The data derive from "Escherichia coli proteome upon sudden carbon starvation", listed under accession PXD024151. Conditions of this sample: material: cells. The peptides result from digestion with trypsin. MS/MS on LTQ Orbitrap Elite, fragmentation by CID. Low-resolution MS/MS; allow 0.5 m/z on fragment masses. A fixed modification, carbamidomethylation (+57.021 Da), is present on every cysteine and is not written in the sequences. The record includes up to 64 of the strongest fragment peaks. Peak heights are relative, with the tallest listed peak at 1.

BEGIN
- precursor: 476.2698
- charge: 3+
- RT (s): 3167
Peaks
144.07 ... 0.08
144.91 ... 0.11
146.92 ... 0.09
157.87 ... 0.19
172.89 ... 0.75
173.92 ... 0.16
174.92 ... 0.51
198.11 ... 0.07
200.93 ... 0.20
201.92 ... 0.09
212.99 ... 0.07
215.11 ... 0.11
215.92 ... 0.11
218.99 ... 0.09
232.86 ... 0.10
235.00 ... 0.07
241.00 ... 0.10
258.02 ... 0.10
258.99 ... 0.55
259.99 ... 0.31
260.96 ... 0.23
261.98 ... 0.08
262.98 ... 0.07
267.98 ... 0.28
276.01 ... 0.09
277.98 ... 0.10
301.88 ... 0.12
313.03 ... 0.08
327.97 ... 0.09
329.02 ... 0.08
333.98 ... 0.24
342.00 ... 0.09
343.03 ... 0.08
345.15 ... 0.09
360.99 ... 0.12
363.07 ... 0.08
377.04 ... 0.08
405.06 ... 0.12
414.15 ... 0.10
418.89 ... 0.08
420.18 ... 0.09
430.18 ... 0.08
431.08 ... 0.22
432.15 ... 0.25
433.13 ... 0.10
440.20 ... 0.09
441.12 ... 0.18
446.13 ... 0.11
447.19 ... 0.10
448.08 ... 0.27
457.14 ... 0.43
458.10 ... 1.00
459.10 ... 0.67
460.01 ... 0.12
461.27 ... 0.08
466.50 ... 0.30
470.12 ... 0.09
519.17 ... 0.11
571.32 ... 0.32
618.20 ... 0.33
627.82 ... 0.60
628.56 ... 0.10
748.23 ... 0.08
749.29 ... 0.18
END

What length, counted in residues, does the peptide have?
Residues: 14.

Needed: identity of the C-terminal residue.
K, lysine.

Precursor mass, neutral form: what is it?
The value is 1425.788 Da, the product of (m/z − 1.00728) and 3.

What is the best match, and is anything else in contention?
ATIGDQVKPGDVVK [confident]

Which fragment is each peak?
144.91 a2; 146.92 y1; 172.89 b2; 258.02 a3; 258.99 y5^2; 267.98 b3-H2O; 345.15 y3; 418.89 y12^3; 458.10 b5; 571.32 y11^2; 627.82 y12^2

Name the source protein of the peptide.
Dual-specificity RNA pseudouridine synthase RluF (rluF, Q8X4L9), residues 40 to 53.

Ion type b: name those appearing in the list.
b2 and b5.

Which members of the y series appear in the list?
y1, y3, y5, y11 and y12.